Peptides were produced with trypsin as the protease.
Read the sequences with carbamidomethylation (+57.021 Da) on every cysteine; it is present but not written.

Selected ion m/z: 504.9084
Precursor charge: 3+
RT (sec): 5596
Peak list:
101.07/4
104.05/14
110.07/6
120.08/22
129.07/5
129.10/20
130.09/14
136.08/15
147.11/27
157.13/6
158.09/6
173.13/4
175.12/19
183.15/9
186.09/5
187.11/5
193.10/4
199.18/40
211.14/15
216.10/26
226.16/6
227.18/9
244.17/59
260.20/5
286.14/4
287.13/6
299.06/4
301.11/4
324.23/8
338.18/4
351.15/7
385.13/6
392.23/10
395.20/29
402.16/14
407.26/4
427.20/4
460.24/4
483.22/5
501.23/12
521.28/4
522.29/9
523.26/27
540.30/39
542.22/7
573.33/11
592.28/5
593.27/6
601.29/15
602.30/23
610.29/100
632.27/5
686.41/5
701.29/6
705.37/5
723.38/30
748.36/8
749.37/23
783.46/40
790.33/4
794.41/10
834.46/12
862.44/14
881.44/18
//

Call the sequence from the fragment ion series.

Precursor m/z 504.9084 at 3+ works out to 1511.703 Da neutral mass.

y ions, from the C-terminus, starting at water plus a proton (19.018):
y1 175.12: +156.10 = R
y2 338.18: +163.06 = Y
y3 395.20: +57.02 = G
y4 523.26: +128.06 = Q
y5 610.29: +87.03 = S
y6 723.38: +113.09 = L/I
y7 794.41: +71.03 = A
y8 881.44: +87.03 = S
From the last y ion to the intact peptide (MH+): 631.27 = an unresolved gap

b fragments, read from the N-terminus, starting with one proton (1.007):
b2 216.10: +215.09 = possibly N + T, or Q + S (order not shown)
b3 287.13: +71.03 = A
b4 402.16: +115.03 = D
b5 501.23: +99.07 = V
b6 632.27: +131.04 = M
b8 790.33: +158.06 = possibly A + S, or G + T (order not shown)

Combined: [215.09 Da]ADVMSALSQGYR. These steps give only the mass of each gap. Mass does not tell L from I, so L stands for either.

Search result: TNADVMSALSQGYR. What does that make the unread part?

TN weighs 215.091, for the gap of 215.09.
The peptide's calculated mass is 1511.704 Da.

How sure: high
Labelled peaks:
ion	m/z
imm(Q)	101.07
imm(M)	104.05
imm(Y)	136.08
y1-17	158.09
y1	175.12
int(NA)	186.09
b2	216.10
int(ADV)	286.14
b3	287.13
int(NAD)	301.11
y2	338.18
b4-17	385.13
y3	395.20
b4	402.16
b5-18	483.22
b5	501.23
y4	523.26
y5-18	592.28
y5-17	593.27
y5	610.29
b6	632.27
b7-18	701.29
y6-18	705.37
y6	723.38
b8	790.33
y7	794.41
y8	881.44
Likely co-fragmented peptide: IIPLLTDPK (2+, m/z 505.32): y1 147.11, b2 227.18, y2 244.17, b3 324.23, y4 460.24, y6 686.41, y7 783.46